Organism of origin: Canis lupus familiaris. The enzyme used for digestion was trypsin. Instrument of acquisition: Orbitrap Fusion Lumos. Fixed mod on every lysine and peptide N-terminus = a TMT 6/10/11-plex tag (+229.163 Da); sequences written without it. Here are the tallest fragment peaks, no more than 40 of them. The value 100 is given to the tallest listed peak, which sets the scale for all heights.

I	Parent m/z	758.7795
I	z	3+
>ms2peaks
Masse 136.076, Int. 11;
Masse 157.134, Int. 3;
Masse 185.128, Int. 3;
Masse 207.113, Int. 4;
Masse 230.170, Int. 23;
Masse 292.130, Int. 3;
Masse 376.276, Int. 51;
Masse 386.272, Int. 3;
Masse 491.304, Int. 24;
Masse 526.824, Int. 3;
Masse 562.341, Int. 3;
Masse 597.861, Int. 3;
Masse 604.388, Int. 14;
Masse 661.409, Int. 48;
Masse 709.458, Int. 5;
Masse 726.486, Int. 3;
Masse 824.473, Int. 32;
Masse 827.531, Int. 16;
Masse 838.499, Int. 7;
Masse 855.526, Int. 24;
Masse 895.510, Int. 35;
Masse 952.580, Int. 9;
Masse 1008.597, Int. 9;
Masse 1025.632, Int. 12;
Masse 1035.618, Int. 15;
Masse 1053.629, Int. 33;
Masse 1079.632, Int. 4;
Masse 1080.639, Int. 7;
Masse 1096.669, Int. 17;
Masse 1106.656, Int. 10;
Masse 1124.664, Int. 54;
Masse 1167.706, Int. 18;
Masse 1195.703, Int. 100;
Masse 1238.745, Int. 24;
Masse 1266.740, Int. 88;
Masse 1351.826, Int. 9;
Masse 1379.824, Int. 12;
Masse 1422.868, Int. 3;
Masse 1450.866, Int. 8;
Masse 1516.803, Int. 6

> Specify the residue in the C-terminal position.
It is lysine (K).

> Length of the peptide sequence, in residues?
Number of residues: 17.

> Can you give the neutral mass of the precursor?
2273.317 Da, calculated as (m/z − 1.00728) × 3.

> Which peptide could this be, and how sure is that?
RIINEPTAAAIAYGLDK
How sure: 99%

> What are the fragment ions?
376.276  y1 +K
491.304  y2 +D
604.388  y3 +L
661.409  y4 +G
824.473  y5 +Y
895.510  y6 +A
1008.597  y7 +I
1079.632  y8 +A
386.272  b1 +R
726.486  b4 +IIN
855.526  b5 +E
952.580  b6 +P
1053.629  b7 +T
1124.664  b8 +A
1195.703  b9 +A
1266.740  b10 +A
1379.824  b11 +I
1450.866  b12 +A
709.458  b4-NH3
838.499  b5-NH3
1035.618  b7-H2O
1106.656  b8-H2O
827.531  a5
1025.632  a7
1096.669  a8
1167.706  a9
1238.745  a10
1351.826  a11
1422.868  a12
157.134  internal AI-CO
185.128  internal AI
292.130  internal AYG
136.076  immonium Y
230.170  whole tag

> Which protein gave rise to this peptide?
Heat shock cognate 71 kDa protein (LOC119873859, A0A8C0SFV4), residues 180 to 196; number of other genes with the same peptide: 6.